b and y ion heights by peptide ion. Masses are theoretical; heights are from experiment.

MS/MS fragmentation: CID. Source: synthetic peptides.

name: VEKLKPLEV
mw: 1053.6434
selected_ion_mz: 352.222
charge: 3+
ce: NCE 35
478.295|4.0 [y8(2+)] 469.289|100.0 [b8(2+)] 413.773|1.0 [y7(2+)] 404.768|4.0 [b7(2+)] 229.118|6.0 [b2]
118.086|7.0 [y1]
$$$$

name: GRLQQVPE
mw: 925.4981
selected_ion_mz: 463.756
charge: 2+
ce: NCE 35
682.399|100.0 [b6] 583.331|4.0 [b5] 455.272|7.0 [b4] 390.230|10.0 [b7(2+)] 344.182|4.0 [y3]
341.703|3.0 [b6(2+)] 245.113|83.0 [y2]
$$$$

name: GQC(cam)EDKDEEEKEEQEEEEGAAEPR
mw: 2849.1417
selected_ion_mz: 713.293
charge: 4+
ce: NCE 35
1189.956|5.0 [b20(2+)] 1154.438|17.0 [b19(2+)] 1125.927|13.0 [b18(2+)] 1061.406|35.0 [b17(2+)] 996.884|40.0 [b16(2+)]
987.438|2.0 [y9] 932.363|28.0 [b15(2+)] 889.028|2.0 [y22(3+)] 867.842|24.0 [b14(2+)] 860.333|23.0 [b22(3+)]
858.395|4.0 [y8] 817.319|62.0 [b21(3+)] 803.812|10.0 [b13(2+)] 793.640|100.0 [b20(3+)] 769.961|94.0 [b19(3+)]
751.816|58.0 [y13(2+)] 739.291|3.0 [b12(2+)] 729.353|10.0 [y7] 674.770|3.0 [b11(2+)] 664.925|17.0 [b16(3+)]
621.911|6.0 [b15(3+)] 610.722|2.0 [b10(2+)] 600.310|48.0 [y6] 546.201|1.0 [b9(2+)] 544.245|4.0 [y14(3+)]
543.289|17.0 [y5] 472.251|47.0 [y4] 429.701|1.0 [y8(2+)] 401.214|18.0 [y3] 365.180|3.0 [y7(2+)]
300.659|2.0 [y6(2+)] 272.172|22.0 [y2]
$$$$

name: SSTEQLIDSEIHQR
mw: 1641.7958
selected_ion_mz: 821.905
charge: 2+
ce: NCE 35
1468.739|9.0 [y12] 1367.691|2.0 [y11] 1340.633|17.0 [b12] 1238.649|10.0 [y10] 1203.574|7.0 [b11]
1110.590|39.0 [y9] 1090.490|6.0 [b10] 997.506|82.0 [y8] 961.447|2.0 [b9] 884.422|100.0 [y7]
874.415|10.0 [b8] 778.389|4.0 [y13(2+)] 769.395|68.0 [y6] 759.388|13.0 [b7] 734.849|16.0 [b13(2+)]
684.349|8.0 [y11(2+)] 682.363|14.0 [y5] 646.304|17.0 [b6] 619.828|6.0 [y10(2+)] 555.799|1.0 [y9(2+)]
553.320|22.0 [y4] 533.220|5.0 [b5] 440.236|31.0 [y3] 405.162|3.0 [b4] 303.178|9.0 [y2]
$$$$

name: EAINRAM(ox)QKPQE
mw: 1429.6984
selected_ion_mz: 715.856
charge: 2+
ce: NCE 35
1230.626|5.7 [y10] 1058.541|85.7 [b9] 930.446|11.4 [b8] 802.388|8.6 [b7] 655.352|11.4 [b6]
651.335|31.4 [y11(2+)] 642.330|37.1 [b11(2+)] 629.325|11.4 [y5] 615.817|100.0 [y10(2+)] 584.315|40.0 [b5]
578.301|11.4 [b10(2+)] 559.275|8.6 [y9(2+)] 529.774|2.9 [b9(2+)] 502.253|5.7 [y8(2+)] 501.267|11.4 [y4]
424.203|2.9 [y7(2+)] 373.172|42.8 [y3] 276.119|2.9 [y2]
$$$$

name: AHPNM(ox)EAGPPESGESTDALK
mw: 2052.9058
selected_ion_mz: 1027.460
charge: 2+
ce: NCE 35
1907.808|2.0 [b19] 1845.817|12.0 [y18] 1723.686|8.0 [b17] 1487.686|5.0 [y15] 1420.580|8.0 [b14]
1358.643|21.0 [y14] 1287.606|33.0 [y13] 1234.516|2.0 [b12] 1230.585|23.0 [y12] 1147.484|5.0 [b11]
1133.532|4.0 [y11] 1036.479|2.0 [y10] 1018.441|37.0 [b10] 991.942|11.0 [y19(2+)] 954.407|7.0 [b19(2+)]
923.412|100.0 [y18(2+)] 921.388|5.0 [b9] 907.437|12.0 [y9] 897.865|8.0 [b18(2+)] 862.347|5.0 [b17(2+)]
824.336|15.0 [b8] 820.405|5.0 [y8] 817.864|3.0 [y16(2+)] 767.314|12.0 [b7] 763.383|2.0 [y7]
754.310|3.0 [b15(2+)] 744.347|5.0 [y15(2+)] 710.794|3.0 [b14(2+)] 696.277|7.0 [b6] 644.307|4.0 [y13(2+)]
634.341|9.0 [y6] 617.761|2.0 [b12(2+)] 615.796|2.0 [y12(2+)] 567.234|4.0 [b5] 547.309|3.0 [y5]
518.743|5.0 [y10(2+)] 509.724|3.0 [b10(2+)] 446.261|2.0 [y4] 331.234|7.0 [y3]
$$$$

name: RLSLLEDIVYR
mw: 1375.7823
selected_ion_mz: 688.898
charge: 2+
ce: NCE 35
1220.688|9.0 [y10] 1202.678|13.0 [b10] 1107.604|7.0 [y9] 1039.615|16.0 [b9] 1020.572|2.0 [y8]
940.546|9.0 [b8] 907.488|4.0 [y7] 827.462|97.0 [b7] 794.404|3.0 [y6] 712.435|11.0 [b6]
665.362|20.0 [y5] 610.848|2.0 [y10(2+)] 583.393|5.0 [b5] 554.306|2.0 [y9(2+)] 550.335|100.0 [y4]
470.309|2.0 [b4] 437.251|4.0 [y3] 357.224|1.0 [b3] 338.182|3.0 [y2]
$$$$